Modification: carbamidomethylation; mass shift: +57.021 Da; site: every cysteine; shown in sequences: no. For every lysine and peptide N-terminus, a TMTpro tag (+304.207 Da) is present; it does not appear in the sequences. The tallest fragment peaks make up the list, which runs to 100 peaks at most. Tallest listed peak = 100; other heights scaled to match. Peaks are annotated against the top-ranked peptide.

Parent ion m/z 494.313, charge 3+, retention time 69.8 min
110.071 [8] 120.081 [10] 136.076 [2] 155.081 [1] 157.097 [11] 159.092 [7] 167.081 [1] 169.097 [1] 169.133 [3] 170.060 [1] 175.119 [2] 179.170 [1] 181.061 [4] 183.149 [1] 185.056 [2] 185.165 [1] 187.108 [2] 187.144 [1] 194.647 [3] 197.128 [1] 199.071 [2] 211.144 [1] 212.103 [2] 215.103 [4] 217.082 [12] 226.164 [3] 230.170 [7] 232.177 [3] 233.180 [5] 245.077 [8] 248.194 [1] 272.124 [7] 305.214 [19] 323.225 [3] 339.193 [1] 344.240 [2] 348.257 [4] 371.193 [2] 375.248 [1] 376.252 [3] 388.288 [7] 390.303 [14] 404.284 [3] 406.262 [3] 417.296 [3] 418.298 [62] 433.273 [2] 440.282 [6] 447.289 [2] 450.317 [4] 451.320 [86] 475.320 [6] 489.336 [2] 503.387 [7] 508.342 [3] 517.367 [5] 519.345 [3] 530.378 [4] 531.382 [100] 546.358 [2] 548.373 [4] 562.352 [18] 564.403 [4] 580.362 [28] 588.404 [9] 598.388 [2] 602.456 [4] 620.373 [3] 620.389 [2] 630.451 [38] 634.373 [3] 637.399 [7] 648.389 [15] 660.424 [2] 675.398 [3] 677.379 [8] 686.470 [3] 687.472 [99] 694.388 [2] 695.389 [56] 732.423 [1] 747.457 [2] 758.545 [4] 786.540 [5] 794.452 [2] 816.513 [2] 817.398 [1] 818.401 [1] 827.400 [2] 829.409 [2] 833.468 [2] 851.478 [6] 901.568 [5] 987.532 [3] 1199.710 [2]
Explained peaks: 451.320 y1 +K, 226.164 y1(2+), 580.362 y2 +E, 695.389 y3 +D, 794.452 y4 +V, 851.478 y5 +G, 418.298 b1 +L, 531.382 b2 +L, 630.451 b3 +V, 687.472 b4 +G, 786.540 b5 +V, 901.568 b6 +D, 562.352 y2-18, 677.379 y3-18, 339.193 y3-18(2+), 833.468 y5-18, 390.303 a1, 503.387 a2, 602.456 a3, 758.545 a5, 157.097 int. VG, 187.108 int. VD-28, 215.103 int. VD, 217.082 int. DE-28, 245.077 int. DE, 272.124 int. GVD, 371.193 int. VGVD, 305.214 tag ion
Best match: LLVGVDEK
Probability: 99%
PTMs: only the fixed ones | Formula: C55[13C]14H119N11[15N]4O19 | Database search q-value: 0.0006 | Protein: ATP-citrate synthase (Acly, P16638) | Position in protein: 152-159

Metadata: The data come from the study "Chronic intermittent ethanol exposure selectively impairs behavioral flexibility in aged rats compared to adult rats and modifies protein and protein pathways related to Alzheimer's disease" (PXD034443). Organism: Rattus norvegicus. The peptides result from digestion with trypsin. Data were collected on Q Exactive HF.